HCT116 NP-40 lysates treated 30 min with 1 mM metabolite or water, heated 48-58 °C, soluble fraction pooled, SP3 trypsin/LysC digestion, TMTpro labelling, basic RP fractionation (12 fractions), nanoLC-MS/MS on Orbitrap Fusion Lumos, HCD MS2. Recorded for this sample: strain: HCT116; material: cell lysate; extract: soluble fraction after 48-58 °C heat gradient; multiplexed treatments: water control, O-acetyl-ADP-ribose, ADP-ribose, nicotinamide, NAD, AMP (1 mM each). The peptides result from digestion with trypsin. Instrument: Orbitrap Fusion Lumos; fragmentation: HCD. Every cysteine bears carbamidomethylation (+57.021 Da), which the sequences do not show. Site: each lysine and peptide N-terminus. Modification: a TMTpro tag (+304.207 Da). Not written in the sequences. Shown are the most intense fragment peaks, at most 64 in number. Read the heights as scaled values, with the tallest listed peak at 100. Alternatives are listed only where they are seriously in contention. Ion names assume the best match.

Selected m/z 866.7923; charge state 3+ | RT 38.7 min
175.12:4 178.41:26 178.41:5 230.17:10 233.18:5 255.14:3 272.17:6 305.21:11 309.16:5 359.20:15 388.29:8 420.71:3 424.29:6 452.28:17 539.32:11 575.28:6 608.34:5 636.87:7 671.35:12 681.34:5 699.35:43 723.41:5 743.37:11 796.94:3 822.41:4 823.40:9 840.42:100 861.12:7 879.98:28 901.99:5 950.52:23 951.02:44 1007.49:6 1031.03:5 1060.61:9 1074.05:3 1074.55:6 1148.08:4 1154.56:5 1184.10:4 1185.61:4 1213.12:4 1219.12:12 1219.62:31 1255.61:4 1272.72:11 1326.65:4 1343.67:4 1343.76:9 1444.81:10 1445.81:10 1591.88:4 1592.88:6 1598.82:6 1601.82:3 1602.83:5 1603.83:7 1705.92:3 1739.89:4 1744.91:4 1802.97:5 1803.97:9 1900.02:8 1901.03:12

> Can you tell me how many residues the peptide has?
Number of residues: 18.

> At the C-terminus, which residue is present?
That is arginine (R).

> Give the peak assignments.
175.12,y1 +R
272.17,y2 +P
359.20,y3 +S
575.28,y5 +SE
743.37,y7 +PA
840.42,y8 +P
420.71,y8(2+)
1272.72,y9 +K
636.87,y9(2+)
1343.76,y10 +A
1444.81,y11 +T
1591.88,y12 +F
1705.92,y13 +N
1802.97,y14 +P
901.99,y14(2+)
1900.02,y15 +P
950.52,y15(2+)
1074.05,y17(2+) +SC
452.28,b1 +F
539.32,b2 +S
699.35,b3 +C
1007.49,b6 +PPN
1154.56,b7 +F
1255.61,b8 +T
1326.65,b9 +A
879.98,b10(2+) +K
255.14,y2-NH3
822.41,y8-H2O
823.40,y8-NH3
681.34,b3-H2O
424.29,a1
671.35,a3
861.12,p-NH3(3+)
309.16,internal-PPN
305.21,intact tag
951.02,y15(2+) 13C
1074.55,y17(2+) 13C
1445.81,y11 13C
1592.88,y12 13C
1803.97,y14 13C
1901.03,y15 13C

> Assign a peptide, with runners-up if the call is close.
FSCPPNFTAKPPASESPR
P(correct): 99%